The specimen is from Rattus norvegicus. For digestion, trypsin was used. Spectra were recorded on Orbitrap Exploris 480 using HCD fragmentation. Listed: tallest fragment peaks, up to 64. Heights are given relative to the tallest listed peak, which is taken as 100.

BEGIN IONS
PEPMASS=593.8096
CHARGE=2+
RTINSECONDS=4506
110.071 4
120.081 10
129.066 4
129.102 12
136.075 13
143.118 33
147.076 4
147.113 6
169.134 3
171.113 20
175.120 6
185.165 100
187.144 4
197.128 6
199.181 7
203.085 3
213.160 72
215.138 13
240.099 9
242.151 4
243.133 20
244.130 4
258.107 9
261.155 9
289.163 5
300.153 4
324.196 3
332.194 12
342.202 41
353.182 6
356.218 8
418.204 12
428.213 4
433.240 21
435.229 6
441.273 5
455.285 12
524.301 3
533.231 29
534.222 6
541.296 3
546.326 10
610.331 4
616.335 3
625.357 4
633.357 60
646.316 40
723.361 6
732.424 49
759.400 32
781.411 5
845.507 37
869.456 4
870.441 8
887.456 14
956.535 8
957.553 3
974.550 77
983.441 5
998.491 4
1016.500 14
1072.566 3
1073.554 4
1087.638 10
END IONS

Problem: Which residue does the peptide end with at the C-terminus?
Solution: Arginine, symbol R.

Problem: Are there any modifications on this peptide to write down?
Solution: Modifications to report: none.

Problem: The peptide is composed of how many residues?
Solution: It contains 10 residues.

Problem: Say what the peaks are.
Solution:
342.20,internal-LLD
646.32,y5
143.12,a2
759.40,y6
533.23,y4
171.11,b2
887.46,y7
1016.50,y8
418.20,y3
870.44,y7-NH3
435.23,y7-H2O^2
175.12,y1
289.16,y2
300.15,b3
428.21,b4
998.49,y8-H2O
869.46,y7-H2O
541.30,b5

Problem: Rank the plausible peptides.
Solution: GLEQLLDENR
Confidence: secure

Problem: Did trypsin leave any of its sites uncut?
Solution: None.

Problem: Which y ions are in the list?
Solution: y1, y2, y3, y4, y5, y6, y7 and y8.